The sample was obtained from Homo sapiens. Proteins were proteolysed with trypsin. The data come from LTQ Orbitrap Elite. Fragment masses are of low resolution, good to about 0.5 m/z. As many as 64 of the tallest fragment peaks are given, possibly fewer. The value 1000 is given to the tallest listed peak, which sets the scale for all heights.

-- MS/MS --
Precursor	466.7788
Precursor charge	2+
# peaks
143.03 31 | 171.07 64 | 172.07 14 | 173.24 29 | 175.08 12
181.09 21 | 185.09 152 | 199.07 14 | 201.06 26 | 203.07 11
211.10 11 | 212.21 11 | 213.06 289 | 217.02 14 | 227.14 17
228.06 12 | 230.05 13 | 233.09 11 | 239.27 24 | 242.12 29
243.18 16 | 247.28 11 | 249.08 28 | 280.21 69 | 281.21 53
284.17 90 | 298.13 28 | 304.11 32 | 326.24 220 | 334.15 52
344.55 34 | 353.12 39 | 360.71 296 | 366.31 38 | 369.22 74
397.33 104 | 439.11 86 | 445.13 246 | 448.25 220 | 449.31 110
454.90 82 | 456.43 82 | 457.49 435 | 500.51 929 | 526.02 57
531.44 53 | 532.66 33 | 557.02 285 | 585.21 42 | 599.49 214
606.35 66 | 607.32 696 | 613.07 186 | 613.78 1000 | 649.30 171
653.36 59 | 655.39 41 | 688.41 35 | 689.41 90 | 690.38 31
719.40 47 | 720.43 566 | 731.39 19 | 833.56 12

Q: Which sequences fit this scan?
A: VILPDDVR(+6) (very high)

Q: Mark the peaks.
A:
- 181.09: y(1)
- 280.21: y(2)
- 607.32: y(5)
- 720.43: y(6)
- 360.71: y(6)++
- 213.06: b(2)
- 326.24: b(3)
- 653.36: b(6)
- 185.09: a(2)
- 457.49: p-H2O++

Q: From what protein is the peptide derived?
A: Rab-like protein 6 (RABL6, Q3YEC7), residues 185 to 192.

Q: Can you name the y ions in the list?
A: y1, y2, y5 and y6.

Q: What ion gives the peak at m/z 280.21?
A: Ion: y(2). m/z: 280.21. Corresponds to the last 2 residues (VR), charge 1+.